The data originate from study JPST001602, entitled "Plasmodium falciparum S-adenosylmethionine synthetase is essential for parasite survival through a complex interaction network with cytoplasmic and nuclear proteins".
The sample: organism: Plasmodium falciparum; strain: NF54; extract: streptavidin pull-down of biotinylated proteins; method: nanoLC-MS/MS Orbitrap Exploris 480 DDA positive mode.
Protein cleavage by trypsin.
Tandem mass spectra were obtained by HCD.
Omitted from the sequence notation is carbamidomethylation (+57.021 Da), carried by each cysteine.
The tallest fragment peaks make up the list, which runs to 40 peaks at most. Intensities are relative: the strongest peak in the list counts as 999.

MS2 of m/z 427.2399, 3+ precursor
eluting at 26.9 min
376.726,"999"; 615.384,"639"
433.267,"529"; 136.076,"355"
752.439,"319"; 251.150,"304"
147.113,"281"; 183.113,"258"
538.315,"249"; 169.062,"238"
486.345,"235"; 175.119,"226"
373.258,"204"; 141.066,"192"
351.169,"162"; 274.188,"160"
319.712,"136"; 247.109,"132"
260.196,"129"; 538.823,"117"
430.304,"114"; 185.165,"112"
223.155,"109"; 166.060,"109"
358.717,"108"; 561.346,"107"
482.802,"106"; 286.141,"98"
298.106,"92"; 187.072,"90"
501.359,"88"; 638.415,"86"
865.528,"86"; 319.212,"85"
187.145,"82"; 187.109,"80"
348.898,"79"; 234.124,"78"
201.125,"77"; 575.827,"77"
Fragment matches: 376.726 -> y6++, 615.384 -> y5+, 433.267 -> y7++, 752.439 -> y6+, 251.150 -> LH internal, 538.315 -> y9-H2O++, 169.062 -> b2-H2O+, 486.345 -> y4+, 175.119 -> y1+, 373.258 -> y3+, 274.188 -> y2+, 223.155 -> LH-CO internal, 482.802 -> y8++, 286.141 -> GEV internal, 298.106 -> b3-H2O+, 187.072 -> b2+, 865.528 -> y7+
Best candidate: EGEVLHELVVR
Probability: 99%
Molecular formula: C56H94N16O18
Calculated mass: 1278.6932 Da
Mass error: +3.6 ppm
Cleavages seen: 9 of 10
Order taken from the database: E1-G2